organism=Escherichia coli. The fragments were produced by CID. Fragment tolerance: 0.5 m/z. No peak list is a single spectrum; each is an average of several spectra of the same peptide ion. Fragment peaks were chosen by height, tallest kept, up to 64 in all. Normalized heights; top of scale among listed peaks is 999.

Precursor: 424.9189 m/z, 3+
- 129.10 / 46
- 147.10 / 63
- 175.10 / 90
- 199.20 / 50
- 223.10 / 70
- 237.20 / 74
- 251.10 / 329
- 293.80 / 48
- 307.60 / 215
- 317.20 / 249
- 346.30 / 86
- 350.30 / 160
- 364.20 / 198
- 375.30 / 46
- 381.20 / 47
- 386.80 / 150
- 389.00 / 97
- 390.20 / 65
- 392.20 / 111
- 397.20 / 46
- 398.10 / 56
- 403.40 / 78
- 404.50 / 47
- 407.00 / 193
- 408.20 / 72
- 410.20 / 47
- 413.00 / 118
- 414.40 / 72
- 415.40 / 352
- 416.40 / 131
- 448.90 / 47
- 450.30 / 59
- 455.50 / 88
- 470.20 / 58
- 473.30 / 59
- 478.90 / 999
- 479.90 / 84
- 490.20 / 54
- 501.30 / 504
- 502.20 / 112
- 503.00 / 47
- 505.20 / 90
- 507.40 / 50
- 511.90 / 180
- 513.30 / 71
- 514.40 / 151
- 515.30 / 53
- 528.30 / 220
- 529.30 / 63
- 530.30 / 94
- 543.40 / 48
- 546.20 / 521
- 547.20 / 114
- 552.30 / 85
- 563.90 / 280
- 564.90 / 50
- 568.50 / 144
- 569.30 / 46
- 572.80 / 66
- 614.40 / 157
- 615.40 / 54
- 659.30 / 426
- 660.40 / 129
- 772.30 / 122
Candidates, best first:
1) HIIHLINDVAK | 0.99
Formula: C58H97N17O15; Monoisotopic mass: 1271.7350 Da; Bonds covered: 9 of 10; Protein: Glycogen phosphorylase (glgP, P0AC86); Species: Escherichia coli; Order not fixed by the main ion series: N7-D8
Marked peaks: {"y1-H2O": 129.10, "y1": 147.10, "a2": 223.10, "b2": 251.10, "b5^2": 307.60, "y3": 317.20, "b3 or b6^2": 364.20, "y7^2": 386.80, "y8^2": 455.50, "a4": 473.30, "b8^2": 478.90, "b4": 501.30, "b4 M+1": 502.20, "y9^2": 511.90, "b9^2": 528.30, "y5": 546.20, "y5 M+1": 547.20, "b10^2": 563.90, "y10^2": 568.50, "b5": 614.40, "b5 M+1": 615.40, "y6": 659.30, "y6 M+1": 660.40, "y7": 772.30}